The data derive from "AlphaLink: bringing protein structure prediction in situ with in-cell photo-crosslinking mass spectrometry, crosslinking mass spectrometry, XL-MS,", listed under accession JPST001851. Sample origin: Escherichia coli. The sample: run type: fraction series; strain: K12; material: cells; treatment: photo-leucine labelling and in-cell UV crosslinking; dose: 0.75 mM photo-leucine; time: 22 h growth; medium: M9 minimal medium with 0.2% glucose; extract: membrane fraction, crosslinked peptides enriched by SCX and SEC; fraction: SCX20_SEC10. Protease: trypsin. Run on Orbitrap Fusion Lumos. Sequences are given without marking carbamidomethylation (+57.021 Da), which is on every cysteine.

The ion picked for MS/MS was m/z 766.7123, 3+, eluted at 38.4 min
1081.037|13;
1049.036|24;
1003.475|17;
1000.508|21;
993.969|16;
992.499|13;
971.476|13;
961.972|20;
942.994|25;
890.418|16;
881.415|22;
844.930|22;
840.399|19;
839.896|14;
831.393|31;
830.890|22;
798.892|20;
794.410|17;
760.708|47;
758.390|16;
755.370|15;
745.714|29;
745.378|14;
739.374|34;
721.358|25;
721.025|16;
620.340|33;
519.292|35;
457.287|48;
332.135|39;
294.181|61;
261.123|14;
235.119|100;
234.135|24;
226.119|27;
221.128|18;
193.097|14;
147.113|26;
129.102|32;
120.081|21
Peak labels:
120.081,imm F
129.102,y1-H2O
147.113,y1
226.119,int. PQ
235.119,b2
294.181,y2
332.135,b3-H2O
519.292,y4
620.340,y5
721.025,y19^3+
721.358,y19^3+ isotope
745.378,parent-CH4SO^3+
745.714,parent-CH4SO^3+ isotope
760.708,parent-H2O^3+
794.410,y14^2+
830.890,b15-H2O^2+
831.393,b15-H2O^2+ isotope
839.896,b15^2+
840.399,b15^2+ isotope
844.930,y15^2+
881.415,b16-H2O^2+
890.418,b16^2+
993.969,b18-H2O^2+
1049.036,y19-CH4SO^2+
1081.037,y19^2+
Proposed peptide: HPDM[Oxidation]LTSVRPNGLEDTPQFK
P(correct): 90%
Other contenders: -
Elemental formula: C99H156N28O33S; Theoretical neutral mass: 2297.1110 Da; Share of listed intensity explained: 70%; Bonds covered: 8 of 19; From protein: Multidrug efflux pump subunit AcrB (acrB, P31224); Protein positions: 709-728; Species: Escherichia coli